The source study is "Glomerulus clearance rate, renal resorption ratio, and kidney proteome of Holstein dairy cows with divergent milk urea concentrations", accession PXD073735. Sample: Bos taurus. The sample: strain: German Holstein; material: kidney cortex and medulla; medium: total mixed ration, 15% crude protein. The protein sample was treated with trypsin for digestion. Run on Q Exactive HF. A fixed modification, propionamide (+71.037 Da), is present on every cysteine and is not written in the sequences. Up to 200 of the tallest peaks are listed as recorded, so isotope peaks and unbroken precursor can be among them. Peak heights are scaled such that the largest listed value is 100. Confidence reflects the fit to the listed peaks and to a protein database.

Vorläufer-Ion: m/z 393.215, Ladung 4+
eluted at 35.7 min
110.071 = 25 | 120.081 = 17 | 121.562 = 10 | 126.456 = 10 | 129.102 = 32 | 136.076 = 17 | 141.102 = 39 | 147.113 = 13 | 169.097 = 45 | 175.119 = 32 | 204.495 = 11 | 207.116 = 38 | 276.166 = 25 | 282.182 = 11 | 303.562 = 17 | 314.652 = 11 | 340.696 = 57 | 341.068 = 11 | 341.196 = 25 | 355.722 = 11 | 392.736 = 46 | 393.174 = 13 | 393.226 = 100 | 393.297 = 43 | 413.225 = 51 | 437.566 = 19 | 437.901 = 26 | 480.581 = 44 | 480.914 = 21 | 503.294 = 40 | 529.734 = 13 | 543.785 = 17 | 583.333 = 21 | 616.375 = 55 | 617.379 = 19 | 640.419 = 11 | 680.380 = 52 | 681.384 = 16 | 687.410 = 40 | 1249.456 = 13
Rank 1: LQELDKYPGIHTR
Posterior probability: 99%
Alternative assignments: none in contention
Formula: C70H112N20O21 | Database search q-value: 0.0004 | Neutral mass: 1568.831 Da
Explained peaks: 110.071 -> immonium H, 136.076 -> immonium Y, 175.119 -> y1, 207.116 -> y3(2+), 276.166 -> y2, 340.696 -> y6(2+), 341.196 -> y6(2+) iso1, 413.225 -> y3, 543.785 -> y9(2+), 583.333 -> y5, 680.380 -> y6, 681.384 -> y6 iso1